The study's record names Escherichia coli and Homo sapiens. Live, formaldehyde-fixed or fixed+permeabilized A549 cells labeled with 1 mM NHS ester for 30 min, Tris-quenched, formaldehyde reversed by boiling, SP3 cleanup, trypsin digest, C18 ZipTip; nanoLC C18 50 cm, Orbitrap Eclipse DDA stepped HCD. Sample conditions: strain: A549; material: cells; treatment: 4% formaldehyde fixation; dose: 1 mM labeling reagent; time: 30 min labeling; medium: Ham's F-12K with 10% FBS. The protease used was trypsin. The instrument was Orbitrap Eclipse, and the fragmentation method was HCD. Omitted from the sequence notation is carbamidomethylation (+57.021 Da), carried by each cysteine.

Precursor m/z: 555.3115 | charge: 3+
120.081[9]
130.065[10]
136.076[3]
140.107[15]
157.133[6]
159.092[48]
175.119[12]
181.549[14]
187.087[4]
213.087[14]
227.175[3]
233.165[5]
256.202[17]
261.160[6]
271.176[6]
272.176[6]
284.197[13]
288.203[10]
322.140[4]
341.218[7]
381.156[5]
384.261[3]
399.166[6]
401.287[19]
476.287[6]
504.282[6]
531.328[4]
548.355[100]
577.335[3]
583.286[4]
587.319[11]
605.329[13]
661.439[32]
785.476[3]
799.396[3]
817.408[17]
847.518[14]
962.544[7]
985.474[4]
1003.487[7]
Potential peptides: {"[Propionyl]-KVGYTPDWIFLLR": 0.70, "K[Propionyl]VGYTPDWIFLLR": 0.20, "something unlisted": 0.10}
Localization is not certain.
Precursor neutral mass: 1662.913 Da
Fragment matches for the leading candidate: 175.119 y1; 288.203 y2; 401.287 y3; 548.355 y4; 661.439 y5; 847.518 y6; 962.544 y7; 284.197 b2; 341.218 b3; 504.282 b4; 605.329 b5; 817.408 b7; 1003.487 b8; 271.176 y2-NH3; 384.261 y3-NH3; 531.328 y4-NH3; 587.319 b5-H2O; 799.396 b7-H2O; 985.474 b8-H2O; 157.133 a1; 256.202 a2; 476.287 a4; 577.335 a5; 213.087 int. PD; 227.175 int. LL; 233.165 int. IF-CO; 261.160 int. IF; 322.140 int. GYT; 399.166 int. PDW; 120.081 imm. F; 136.076 imm. Y; 159.092 imm. W